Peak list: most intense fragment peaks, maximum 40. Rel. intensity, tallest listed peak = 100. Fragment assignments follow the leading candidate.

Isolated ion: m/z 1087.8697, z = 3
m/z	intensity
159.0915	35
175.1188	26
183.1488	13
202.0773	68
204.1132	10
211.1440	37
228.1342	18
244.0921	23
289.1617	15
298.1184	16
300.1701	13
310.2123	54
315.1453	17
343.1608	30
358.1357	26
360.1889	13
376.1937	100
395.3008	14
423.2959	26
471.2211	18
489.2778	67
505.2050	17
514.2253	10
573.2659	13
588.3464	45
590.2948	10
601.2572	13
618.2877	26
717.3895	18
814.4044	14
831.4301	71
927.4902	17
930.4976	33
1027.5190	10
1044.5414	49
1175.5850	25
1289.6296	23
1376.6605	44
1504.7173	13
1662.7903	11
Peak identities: 159.0915 imm(W), 175.1188 y1, 183.1488 internal PL-CO, 211.1440 internal PL, 228.1342 b2, 244.0921 internal DQ, 289.1617 y2, 300.1701 internal IW, 310.2123 internal PLV, 315.1453 internal WQ, 343.1608 b3, 358.1357 internal NDQ, 376.1937 y3, 423.2959 internal PLVI, 471.2211 b4, 489.2778 y4, 505.2050 internal NDQF, 588.3464 y5, 590.2948 a5, 601.2572 b5-NH3, 618.2877 b5, 717.3895 y6, 814.4044 y7-NH3, 831.4301 y7, 927.4902 b8, 930.4976 y8, 1027.5190 y9-NH3, 1044.5414 y9, 1175.5850 y10, 1289.6296 y11, 1376.6605 y12, 1504.7173 y13, 1662.7903 y15
Candidate: LNDQFPLVIWQTGSGTQSNMNVNEVISNR [high]
Modified residues: none | Chemical formula: C140H221N41O47S | Calculated monoisotopic mass: 3260.5884 Da | Explained intensity: 87% | Cleavages seen: 19 of 28 | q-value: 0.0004 | Protein match: Fumarate hydratase class II (fumC, A0A411DP64) | Observed mass: 3260.587 Da

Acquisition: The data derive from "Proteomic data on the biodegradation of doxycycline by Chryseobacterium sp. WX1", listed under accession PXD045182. Taxon: Chryseobacterium sp. P567. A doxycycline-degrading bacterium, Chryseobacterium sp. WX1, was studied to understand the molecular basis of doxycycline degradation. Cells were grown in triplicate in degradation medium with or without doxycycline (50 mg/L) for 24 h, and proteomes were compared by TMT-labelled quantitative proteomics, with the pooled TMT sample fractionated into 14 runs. Cleaved with trypsin. Run on Orbitrap Exploris 480, fragmented with HCD.